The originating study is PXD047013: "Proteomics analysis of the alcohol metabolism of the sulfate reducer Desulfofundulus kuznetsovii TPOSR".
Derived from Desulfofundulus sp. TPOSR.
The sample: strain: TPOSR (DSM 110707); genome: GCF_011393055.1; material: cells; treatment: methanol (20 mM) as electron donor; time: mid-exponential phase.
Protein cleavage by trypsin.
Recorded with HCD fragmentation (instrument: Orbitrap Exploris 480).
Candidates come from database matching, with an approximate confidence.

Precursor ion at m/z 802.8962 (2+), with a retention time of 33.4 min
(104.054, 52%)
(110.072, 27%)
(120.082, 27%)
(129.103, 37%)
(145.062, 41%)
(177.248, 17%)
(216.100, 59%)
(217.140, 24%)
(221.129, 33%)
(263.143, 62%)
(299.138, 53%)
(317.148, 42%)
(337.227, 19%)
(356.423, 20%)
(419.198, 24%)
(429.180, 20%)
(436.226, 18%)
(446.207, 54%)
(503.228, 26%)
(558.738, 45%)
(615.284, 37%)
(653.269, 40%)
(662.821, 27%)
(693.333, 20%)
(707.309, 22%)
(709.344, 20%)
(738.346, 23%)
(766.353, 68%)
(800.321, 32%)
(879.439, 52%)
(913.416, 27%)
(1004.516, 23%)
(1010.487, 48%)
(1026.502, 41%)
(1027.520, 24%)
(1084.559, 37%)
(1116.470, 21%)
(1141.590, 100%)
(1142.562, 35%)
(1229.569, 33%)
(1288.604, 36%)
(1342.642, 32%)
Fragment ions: 263.14 y2 +ML | 1027.52 y9 | 1084.56 y10 +G | 1141.59 y11 +G | 145.06 b2 +SG | 216.10 b3 +A | 317.15 b4 +T | 707.31 b8 | 1116.47 b12 | 558.74 b12 2+ | 1229.57 b13 +I | 615.28 b13 2+ | 1342.64 b14 +I | 1010.49 y9-NH3 | 299.14 b4-H2O | 446.21 b5-H2O | 503.23 b6-H2O | 662.82 b14-H2O 2+ | 104.05 imm(M) | 110.07 imm(H) | 120.08 imm(F)
Candidate: SGATFGGEQSGHIIML (secure, 99%)
Formula: C69H109N19O23S; Monoisotopic mass: 1603.7664 Da; Backbone bonds with an ion: 10 of 15; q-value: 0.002; Measured neutral mass: 1603.778 Da; Cleavage: one end was not made by the enzyme